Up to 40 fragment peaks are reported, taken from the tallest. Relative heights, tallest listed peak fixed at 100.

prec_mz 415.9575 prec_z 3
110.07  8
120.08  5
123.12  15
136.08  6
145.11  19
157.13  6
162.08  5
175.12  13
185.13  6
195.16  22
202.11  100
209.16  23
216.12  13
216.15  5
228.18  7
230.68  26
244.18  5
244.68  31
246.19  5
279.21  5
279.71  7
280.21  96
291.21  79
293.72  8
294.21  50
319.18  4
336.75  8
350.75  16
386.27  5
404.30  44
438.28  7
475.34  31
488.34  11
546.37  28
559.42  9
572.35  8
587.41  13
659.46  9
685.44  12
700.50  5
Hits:
1. [iTRAQ4plex]-K[iTRAQ4plex]AVLAALK[iTRAQ4plex] (confidence 99%)
Mods: an iTRAQ 4-plex tag on the N-terminus, an iTRAQ 4-plex tag on K1 and an iTRAQ 4-plex tag on K8 | Theoretical neutral mass: 1244.8546 Da | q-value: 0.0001 | Protein match: Valine--tRNA ligase (Vars1, Q9Z1Q9) | Neutral mass: 1244.851 Da
Assignments:
145.11  tag ion
157.13  LA-CO internal
185.13  LA internal
209.16  b1++
244.68  b2++
291.21  y1
294.21  b3++
350.75  b4++
386.27  b5++
404.30  y2
475.34  y3
488.34  b2
546.37  y4
559.42  a3
587.41  b3
659.46  y5
700.50  b4

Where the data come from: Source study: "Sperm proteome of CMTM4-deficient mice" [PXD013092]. organism=Mus musculus. Experimental condition: material: sperm; itraq mix: Cmtm4 knockout and wild type. Proteolysis: trypsin. Instrument = Q Exactive.